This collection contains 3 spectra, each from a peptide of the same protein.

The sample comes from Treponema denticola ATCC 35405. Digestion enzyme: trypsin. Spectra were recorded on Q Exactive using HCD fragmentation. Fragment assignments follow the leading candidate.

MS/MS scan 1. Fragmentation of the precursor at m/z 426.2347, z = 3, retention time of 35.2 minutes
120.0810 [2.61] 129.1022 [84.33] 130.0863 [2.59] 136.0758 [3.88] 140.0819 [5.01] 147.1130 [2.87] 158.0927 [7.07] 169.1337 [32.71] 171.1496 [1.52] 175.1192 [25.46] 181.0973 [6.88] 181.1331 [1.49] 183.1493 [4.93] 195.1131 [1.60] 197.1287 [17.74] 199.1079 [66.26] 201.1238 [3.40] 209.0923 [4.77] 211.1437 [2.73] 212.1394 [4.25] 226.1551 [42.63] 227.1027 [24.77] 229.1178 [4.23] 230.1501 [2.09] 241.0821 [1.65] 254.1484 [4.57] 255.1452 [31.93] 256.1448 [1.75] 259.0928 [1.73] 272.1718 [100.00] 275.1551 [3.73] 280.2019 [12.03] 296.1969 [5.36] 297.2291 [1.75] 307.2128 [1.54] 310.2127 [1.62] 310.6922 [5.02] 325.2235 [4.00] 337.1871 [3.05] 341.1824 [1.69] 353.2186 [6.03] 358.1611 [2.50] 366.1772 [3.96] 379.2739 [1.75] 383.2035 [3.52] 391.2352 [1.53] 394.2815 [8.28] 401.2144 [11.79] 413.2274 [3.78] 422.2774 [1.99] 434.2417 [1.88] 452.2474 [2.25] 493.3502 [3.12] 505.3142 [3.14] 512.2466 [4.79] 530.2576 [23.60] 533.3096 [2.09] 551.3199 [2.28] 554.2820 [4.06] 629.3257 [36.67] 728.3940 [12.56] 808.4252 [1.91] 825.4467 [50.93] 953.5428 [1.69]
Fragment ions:
175.1192  y1 +R
272.1718  y2 +P
401.2144  y3 +E
530.2576  y4 +E
629.3257  y5 +V
728.3940  y6 +V
825.4467  y7 +P
413.2274  y7++
953.5428  y8 +K
227.1027  b2 +PE
452.2474  b4 +PK
275.1551  b5++ +P
158.0927  y1-NH3
255.1452  y2-NH3
383.2035  y3-H2O
512.2466  y4-H2O
808.4252  y7-NH3
209.0923  b2-H2O
434.2417  b4-H2O
199.1079  a2
169.1337  int(PV-CO)
197.1287  int(PV)
201.1238  int(VE-CO)
226.1551  int(PK)
229.1178  int(VE)
241.0821  int(EE-H2O)
259.0928  int(EE)
296.1969  int(PVV)
325.2235  int(KPV)
358.1611  int(VEE)
422.2774  int(PKPV)
554.2820  int(PVVEE)
Putative peptide: PEPKPVVEEPR (prob. 0.99)

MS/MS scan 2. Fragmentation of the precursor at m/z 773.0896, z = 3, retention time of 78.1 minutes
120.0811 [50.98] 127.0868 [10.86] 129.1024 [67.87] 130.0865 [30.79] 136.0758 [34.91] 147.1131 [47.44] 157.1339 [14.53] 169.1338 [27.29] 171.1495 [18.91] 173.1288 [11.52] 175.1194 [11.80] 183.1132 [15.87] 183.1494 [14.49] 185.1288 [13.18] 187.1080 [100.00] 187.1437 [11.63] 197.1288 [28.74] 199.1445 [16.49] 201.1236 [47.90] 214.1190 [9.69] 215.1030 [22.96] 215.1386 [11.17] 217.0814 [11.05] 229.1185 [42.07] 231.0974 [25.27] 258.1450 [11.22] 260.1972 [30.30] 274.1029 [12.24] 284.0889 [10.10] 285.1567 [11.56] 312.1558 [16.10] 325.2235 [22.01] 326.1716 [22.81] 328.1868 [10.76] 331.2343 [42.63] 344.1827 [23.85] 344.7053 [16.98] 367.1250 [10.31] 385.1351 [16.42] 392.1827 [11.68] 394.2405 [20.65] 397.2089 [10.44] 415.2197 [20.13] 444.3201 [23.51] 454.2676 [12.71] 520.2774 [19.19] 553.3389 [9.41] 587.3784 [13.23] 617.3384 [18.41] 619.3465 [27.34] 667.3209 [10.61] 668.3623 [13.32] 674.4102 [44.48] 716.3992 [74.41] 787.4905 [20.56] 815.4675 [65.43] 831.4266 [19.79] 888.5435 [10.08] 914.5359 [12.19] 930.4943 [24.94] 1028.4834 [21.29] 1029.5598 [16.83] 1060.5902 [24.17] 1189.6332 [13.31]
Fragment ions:
147.1131  y1 +K
260.1972  y2 +L
331.2343  y3 +A
444.3201  y4 +I
587.3784  y5 +E[Methyl]
674.4102  y6 +S
787.4905  y7 +L
888.5435  y8 +T
1060.5902  y10 +GD
1189.6332  y11 +E
215.1030  b2 +DV
312.1558  b3 +P
668.3623  b6 +VKE
831.4266  b7 +Y
930.4943  b8 +V
1029.5598  b9 +V
129.1024  y1-H2O
130.0865  y1-NH3
326.1716  b6-NH3++
187.1080  a2
274.1029  int(GDT)
325.2235  int(PVK)
328.1868  int(VVE)
344.1827  int(LSE[Methyl])
392.1827  int(EYV)
415.2197  int(SE[Methyl]IA)
454.2676  int(PVKE)
520.2774  int(VKEY)
716.3992  int(PVKEYV)
136.0758  imm. Y
Putative peptide: DVPVKEYVVVEGDTLSE[Methyl]IALK (prob. 0.90)

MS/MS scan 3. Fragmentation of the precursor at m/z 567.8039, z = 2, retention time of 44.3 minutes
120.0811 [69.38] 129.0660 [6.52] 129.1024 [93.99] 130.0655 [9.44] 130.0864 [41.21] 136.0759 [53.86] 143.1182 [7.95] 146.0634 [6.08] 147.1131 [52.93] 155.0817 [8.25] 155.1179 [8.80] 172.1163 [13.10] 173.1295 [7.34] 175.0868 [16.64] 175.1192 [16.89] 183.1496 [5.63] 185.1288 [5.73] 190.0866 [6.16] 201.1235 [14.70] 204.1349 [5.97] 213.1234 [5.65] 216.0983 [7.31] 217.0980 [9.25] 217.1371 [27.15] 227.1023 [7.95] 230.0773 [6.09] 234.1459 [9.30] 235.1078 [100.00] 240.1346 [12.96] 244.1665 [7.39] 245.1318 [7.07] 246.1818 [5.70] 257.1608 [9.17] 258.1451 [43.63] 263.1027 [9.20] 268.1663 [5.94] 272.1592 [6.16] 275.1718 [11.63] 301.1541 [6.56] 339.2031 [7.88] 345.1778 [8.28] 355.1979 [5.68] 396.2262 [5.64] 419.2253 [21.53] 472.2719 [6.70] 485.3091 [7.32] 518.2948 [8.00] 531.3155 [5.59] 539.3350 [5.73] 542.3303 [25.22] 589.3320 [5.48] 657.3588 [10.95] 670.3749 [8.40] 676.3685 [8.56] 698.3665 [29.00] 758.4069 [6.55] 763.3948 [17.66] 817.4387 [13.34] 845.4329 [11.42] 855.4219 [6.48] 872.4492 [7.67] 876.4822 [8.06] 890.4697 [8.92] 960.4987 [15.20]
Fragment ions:
147.1131  y1 +K
890.4697  y7
245.1318  b2 +ML
472.2719  b4 +AR
698.3665  b6 +PE
845.4329  b7 +F
129.1024  y1-H2O
130.0864  y1-NH3
272.1592  y2-H2O
419.2253  y3-H2O
217.1371  a2
670.3749  a6
817.4387  a7
120.0811  imm. F
Putative peptide: MLARPEFE[Methyl]K (prob. 0.90)

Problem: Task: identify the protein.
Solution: LysM domain protein (TDE_0018, Q73RR7).

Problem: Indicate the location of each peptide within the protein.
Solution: PEPKPVVEEPR (53-63), DVPVKEYVVVEGDTLSEIALK (64-84), MLARPEFEK (134-142).

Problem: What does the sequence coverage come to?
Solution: The covered part amounts to 41 of 166 residues (25%).